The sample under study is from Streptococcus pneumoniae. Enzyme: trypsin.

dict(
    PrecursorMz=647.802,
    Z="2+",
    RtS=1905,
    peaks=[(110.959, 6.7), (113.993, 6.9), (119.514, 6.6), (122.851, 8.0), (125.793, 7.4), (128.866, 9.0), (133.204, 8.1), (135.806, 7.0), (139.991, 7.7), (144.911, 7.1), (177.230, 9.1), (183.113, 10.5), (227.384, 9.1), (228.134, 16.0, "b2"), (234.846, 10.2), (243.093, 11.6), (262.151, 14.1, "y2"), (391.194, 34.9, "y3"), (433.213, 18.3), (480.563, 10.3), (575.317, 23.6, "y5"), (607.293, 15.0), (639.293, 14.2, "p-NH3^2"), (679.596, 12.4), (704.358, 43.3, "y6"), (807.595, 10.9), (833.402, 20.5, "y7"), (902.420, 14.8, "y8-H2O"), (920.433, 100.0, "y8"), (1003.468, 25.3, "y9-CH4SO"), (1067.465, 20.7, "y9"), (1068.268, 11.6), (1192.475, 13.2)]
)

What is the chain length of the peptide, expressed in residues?
Peptide length = 11 residues.

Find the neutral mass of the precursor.
A neutral mass of 1293.589 Da follows from (m/z − 1.00728) × 2.

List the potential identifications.
#1 LNM[Oxidation]SEEAIESR (99%)

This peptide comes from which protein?
Protein translocase subunit SecA 1 (secA1, Q97PD6), residues 562 to 572.

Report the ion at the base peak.
That's y8 at m/z 920.433, in other words the last 8 residues (SEEAIESR), charge 1+.